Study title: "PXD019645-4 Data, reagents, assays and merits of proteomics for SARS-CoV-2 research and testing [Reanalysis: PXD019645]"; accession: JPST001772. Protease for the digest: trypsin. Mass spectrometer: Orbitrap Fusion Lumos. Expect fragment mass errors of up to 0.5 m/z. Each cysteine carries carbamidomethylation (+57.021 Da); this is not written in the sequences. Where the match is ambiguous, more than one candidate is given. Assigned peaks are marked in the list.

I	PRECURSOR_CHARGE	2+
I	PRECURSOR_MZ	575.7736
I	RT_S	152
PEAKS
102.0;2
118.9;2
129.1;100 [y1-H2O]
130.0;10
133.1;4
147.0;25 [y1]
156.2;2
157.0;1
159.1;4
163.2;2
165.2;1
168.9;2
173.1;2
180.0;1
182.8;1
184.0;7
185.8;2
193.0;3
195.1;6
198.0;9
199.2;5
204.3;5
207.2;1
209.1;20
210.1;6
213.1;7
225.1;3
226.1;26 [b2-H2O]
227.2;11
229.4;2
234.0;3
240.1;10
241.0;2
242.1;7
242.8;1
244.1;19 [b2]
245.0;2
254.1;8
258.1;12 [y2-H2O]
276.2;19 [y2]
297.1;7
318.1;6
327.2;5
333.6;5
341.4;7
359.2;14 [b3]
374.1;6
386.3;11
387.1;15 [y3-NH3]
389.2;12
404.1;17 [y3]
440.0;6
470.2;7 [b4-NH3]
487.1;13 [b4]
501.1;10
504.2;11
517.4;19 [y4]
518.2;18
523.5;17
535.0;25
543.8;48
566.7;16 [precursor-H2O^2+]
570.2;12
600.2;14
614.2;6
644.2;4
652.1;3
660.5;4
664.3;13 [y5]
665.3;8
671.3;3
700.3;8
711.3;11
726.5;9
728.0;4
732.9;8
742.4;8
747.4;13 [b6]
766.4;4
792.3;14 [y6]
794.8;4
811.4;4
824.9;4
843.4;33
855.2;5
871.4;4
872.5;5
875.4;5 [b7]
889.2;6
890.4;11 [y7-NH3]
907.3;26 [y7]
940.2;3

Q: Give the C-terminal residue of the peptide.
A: K = lysine.

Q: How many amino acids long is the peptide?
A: Peptide length = 9 residues.

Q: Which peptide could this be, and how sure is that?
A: DKDQM[+15.9949]LQEK, 0.99

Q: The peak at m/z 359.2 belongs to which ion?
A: At m/z 359.2: b3, corresponding to the first 3 residues (DKD), charge 1+.